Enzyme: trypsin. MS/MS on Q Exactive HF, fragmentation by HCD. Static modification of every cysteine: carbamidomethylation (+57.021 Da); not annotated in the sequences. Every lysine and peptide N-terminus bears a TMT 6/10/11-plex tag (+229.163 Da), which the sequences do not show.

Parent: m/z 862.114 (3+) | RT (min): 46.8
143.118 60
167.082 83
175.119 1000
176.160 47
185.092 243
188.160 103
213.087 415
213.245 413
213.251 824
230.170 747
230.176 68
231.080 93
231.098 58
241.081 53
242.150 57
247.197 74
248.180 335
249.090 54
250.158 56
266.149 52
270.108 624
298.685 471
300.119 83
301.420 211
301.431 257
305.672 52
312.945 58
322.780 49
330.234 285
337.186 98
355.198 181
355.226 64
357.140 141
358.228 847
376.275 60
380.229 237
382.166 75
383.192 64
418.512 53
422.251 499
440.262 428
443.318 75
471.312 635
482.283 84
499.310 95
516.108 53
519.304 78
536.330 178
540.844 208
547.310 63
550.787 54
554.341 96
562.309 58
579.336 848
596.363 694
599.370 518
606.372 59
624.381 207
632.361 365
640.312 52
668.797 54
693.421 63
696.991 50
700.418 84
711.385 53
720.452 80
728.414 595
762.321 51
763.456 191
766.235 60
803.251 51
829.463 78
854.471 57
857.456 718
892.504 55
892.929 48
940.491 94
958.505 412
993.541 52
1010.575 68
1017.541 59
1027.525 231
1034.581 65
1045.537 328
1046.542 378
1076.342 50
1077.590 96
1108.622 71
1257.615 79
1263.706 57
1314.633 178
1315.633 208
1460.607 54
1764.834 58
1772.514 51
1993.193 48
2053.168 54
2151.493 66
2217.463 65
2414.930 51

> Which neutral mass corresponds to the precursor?
Neutral mass: 2583.320 Da; formula: (m/z − 1.00728) × 3.

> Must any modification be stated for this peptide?
Yes (oxidation on M12).

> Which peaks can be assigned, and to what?
167.08: internal-SP-H2O; 175.12: y1; 185.09: internal-SP; 213.09: internal-PD; 230.17: whole tag; 231.08: internal-M(ox)T-H2O; 231.10: internal-ET; 242.15: internal-LQ; 249.09: internal-M(ox)T; 250.16: y4++; 266.15: internal-PPA; 270.11: internal-PDG; 298.69: y5++; 300.12: internal-SPD; 330.23: a1; 355.23: y6++; 357.14: internal-SPDG; 358.23: b1; 383.19: internal-PDGI; 422.25: internal-PPAR; 443.32: a2; 471.31: b2; 482.28: y4-NH3; 499.31: y4; 579.34: y5-NH3; 596.36: y5; 599.37: b3; 700.42: a4; 711.39: b4-NH3; 728.41: b4; 763.46: y7-NH3; 829.46: a5; 857.46: b5; 892.50: y8-NH3; 940.49: b6-H2O; 958.51: b6; 993.54: y9-NH3; 1010.58: y9; 1017.54: a7; 1027.53: b7-H2O; 1045.54: b7; 1046.54: b7 isotope; 1257.62: b9; 1314.63: b10; 1315.63: b10 isotope

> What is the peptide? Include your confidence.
{"QLQEETSPDGIM(ox)TEALPPARR": "confident, 99%"}

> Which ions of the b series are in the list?
b1, b2, b3, b4, b5, b6, b7, b9 and b10.

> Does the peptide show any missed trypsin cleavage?
The sequence shows 1: after R20.

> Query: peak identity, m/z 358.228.
m/z 358.228 is labelled b1, which refers to the first residue (Q), charge 1+.

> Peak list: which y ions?
y1, y4, y5, y6 and y9.